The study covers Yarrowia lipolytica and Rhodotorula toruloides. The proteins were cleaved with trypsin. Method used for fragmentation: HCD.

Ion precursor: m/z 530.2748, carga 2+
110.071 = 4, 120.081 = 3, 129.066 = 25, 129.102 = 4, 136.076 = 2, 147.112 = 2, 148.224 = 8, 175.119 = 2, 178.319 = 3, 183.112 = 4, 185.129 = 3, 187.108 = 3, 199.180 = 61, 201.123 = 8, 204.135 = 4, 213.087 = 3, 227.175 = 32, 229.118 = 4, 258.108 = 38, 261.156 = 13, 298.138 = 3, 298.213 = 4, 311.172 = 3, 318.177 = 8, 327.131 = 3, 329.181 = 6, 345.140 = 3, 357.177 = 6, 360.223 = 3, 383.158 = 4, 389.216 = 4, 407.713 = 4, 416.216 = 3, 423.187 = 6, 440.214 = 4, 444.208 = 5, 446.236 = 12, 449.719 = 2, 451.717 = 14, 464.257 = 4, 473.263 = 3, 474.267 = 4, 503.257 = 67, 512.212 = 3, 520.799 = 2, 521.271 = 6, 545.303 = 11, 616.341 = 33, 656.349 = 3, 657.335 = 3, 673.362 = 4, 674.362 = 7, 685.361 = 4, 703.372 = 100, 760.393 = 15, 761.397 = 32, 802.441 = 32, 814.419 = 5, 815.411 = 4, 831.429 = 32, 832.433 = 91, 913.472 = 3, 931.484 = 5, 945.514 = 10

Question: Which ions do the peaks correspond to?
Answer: {"147.112": "y1", "204.135": "y2", "261.156": "y3", "318.177": "y4", "389.216": "y5", "446.236": "y6", "503.257": "y7", "616.341": "y8", "703.372": "y9", "802.441": "y10", "931.484": "y11", "129.066": "b2", "258.108": "b3", "357.177": "b4", "444.208": "b5", "129.102": "y1-H2O", "187.108": "y2-NH3", "685.361": "y9-H2O", "913.472": "y11-H2O", "329.181": "a4", "416.216": "a5", "521.271": "precursor-H2O++", "183.112": "SL-H2O internal", "201.123": "SL internal", "229.118": "EV internal"}

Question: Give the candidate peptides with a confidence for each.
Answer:
1. GAEVSLGGAGGGK, secure

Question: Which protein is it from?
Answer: RHTO0S24e01596g1_1 (RHTO0S_24e01596g, A0A061BGW2, Rhodotorula toruloides), residues 168 to 180 (other genes whose proteins hold it: 2).

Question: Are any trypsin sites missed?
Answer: Zero.

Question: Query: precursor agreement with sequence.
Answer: Referenced to the computed m/z of 530.2751, the error is -0.6 ppm.